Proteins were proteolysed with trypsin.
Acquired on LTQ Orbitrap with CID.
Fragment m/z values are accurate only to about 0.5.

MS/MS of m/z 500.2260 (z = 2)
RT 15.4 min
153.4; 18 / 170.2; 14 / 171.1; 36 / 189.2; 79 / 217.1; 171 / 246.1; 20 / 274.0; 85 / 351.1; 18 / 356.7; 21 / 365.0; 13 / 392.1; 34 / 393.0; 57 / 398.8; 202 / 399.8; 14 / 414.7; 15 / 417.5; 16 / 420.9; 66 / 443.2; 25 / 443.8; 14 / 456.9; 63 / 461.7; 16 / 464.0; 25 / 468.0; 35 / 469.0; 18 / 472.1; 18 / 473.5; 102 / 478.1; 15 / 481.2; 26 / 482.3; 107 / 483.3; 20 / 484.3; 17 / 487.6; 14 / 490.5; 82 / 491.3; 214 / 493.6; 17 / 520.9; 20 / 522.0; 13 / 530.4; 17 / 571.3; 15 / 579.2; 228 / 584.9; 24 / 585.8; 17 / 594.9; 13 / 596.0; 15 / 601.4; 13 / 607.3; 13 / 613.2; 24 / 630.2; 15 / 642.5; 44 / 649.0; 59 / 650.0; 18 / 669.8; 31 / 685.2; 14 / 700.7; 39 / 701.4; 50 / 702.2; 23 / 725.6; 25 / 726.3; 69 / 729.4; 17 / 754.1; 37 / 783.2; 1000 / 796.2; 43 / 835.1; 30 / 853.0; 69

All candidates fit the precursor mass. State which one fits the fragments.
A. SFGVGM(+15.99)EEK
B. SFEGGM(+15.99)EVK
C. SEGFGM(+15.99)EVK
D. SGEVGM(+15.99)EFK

Option C: SEGFGM(+15.99)EVK.

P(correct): 0.99
Assignments:
- y5, 579.2
- y7, 783.2
- y7^2, 392.1
- b2, 217.1
- b3, 274.0
- b4, 420.9
- b7, 754.1
- b8, 853.0
- b8-18, 835.1
- a2, 189.2
- precursor-18^2, 491.3